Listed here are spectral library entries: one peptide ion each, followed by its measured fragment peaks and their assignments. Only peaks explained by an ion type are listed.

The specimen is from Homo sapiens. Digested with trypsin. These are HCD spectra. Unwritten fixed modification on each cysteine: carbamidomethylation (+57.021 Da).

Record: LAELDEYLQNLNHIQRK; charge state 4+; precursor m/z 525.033
101.071/82 "imm Q" | 102.055/125 "imm E" | 110.071/207 "imm H" |
129.102/77 "y1-18" | 136.076/999 "imm Y" | 157.133/166 "a2" |
185.128/220 "b2" | 201.087/108 "internal-AE" | 245.076/166 "internal-DE" |
303.213/79 "y2" | 314.170/144 "b3" | 340.150/78 "internal-ELD-18" |
358.160/128 "internal-ELD" | 408.140/88 "internal-DEY" | 429.197/90 "internal-AELD" |
431.271/139 "y3" | 511.797/216 "y8^2" | 542.281/76 "b5" |
544.356/174 "y4" | 567.313/535 "y9-17^2" | 575.824/229 "y9^2" |
632.367/266 "y10^2" | 671.322/90 "b6" | 681.414/156 "y5" |
795.457/181 "y6" | 908.539/86 "y7" | 1022.585/97 "y8"
Chance of being right: 99%

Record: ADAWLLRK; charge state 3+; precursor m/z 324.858
129.102/181 "y1-18" | 130.086/140 "y1-17" | 147.113/189 "y1" |
159.076/450 "a2" | 159.091/873 "imm W" | 187.071/152 "b2" |
230.128/175 "internal-AW-28" | 258.123/140 "internal-AW" | 349.720/90 "y5-17^2" |
358.233/115 "y5^2" | 416.297/446 "y3" | 529.381/999 "y4" |
715.460/354 "y5"
Chance of being right: 99%

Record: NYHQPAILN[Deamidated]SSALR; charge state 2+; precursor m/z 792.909
110.071/167 "imm H" | 175.119/38 "y1" | 250.119/44 "a2" |
266.124/274 "internal-HQ" | 301.129/26 "internal-YH" | 397.161/197 "b3-18" |
415.172/304 "b3" | 429.188/26 "internal-YHQ" | 515.234/37 "a4" |
526.205/57 "b4-17" | 533.304/160 "y5" | 543.230/270 "b4" |
576.822/34 "y11-18^2" | 648.331/36 "y6" | 654.356/126 "y12^2" |
761.411/76 "y7" | 784.395/83 "parent-17^2" | 874.491/22 "y8" |
945.533/42 "y9" | 1042.588/999 "y10" | 1152.639/31 "y11-18" |
1153.625/71 "y11-17" | 1170.645/158 "y11" | 1307.695/28 "y12" |
1308.706/29 "y12 iso1"
Chance of being right: 99%